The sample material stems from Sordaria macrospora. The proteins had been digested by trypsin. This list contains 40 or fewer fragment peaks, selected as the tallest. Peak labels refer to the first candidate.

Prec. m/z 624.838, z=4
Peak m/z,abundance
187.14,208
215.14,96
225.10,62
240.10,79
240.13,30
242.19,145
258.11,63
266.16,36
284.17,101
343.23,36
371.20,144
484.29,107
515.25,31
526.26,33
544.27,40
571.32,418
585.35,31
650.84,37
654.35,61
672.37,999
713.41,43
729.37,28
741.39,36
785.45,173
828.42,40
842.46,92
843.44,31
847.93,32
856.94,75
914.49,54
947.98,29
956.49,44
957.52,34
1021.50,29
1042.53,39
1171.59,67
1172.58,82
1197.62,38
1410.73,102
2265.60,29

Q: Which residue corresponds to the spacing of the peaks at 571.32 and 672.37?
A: A difference of 101.05 is observed; it matches threonine (T), residue mass 101.05.

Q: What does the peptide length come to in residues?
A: Peptide length = 21 residues.

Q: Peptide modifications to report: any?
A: No modifications to list.

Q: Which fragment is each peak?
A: 215.14 (TL internal), 225.10 (SH internal), 240.10 (EQ-H2O internal), 242.19 (b2), 258.11 (EQ internal), 266.16 (y2-H2O), 284.17 (y2), 343.23 (b3), 371.20 (y3), 484.29 (y4), 571.32 (y5), 585.35 (b5), 654.35 (y6-H2O), 672.37 (y6), 713.41 (b6), 785.45 (y7), 842.46 (b7), 847.93 (b14-NH3 2+), 914.49 (y8), 947.98 (y16-NH3 2+), 956.49 (b8), 1171.59 (y10), 1410.73 (y12-NH3)

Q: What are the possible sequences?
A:
#1 IKTLEQENLQKEQEITSLSHK | 99%

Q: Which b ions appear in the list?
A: b2, b3, b5, b6, b7 and b8.

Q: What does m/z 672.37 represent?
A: m/z: 672.37 | Ion: y6 | Description: the last 6 residues (TSLSHK), charge 1+

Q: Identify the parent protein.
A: Tropomyosin (SMACR_07536, A0A8S9A0W7), residues 29 to 49.

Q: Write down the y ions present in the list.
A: y2, y3, y4, y5, y6, y7, y8 and y10.